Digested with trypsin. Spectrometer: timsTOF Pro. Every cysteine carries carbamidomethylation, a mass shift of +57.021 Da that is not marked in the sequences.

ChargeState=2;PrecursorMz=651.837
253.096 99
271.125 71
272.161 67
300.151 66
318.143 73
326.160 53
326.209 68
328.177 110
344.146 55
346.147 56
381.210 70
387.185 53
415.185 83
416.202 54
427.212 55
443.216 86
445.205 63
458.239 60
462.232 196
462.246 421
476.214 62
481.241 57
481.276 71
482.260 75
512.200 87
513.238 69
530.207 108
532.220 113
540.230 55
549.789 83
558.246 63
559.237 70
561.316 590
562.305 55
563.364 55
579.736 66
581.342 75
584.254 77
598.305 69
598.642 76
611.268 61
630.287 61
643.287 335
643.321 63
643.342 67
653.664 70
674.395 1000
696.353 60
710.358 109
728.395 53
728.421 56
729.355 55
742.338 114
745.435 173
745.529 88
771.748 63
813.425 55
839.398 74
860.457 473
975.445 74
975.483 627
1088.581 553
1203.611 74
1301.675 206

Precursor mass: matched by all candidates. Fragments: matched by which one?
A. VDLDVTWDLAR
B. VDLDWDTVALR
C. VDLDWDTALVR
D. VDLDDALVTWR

D, VDLDDALVTWR. A count of matched b and y ions gives 6 for A, 6 for B, 6 for C and 10 for D.

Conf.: confident, 99%
Fragment annotation: 462.246 y3; 561.316 y4; 674.395 y5; 745.435 y6; 860.457 y7; 975.483 y8; 1088.581 y9; 1203.611 y10; 443.216 b4; 558.246 b5; 728.421 y6-NH3; 540.230 b5-H2O; 611.268 b6-H2O; 643.321 precursor-NH3²⁺; 344.146 internal-DLD; 415.185 internal-LDDA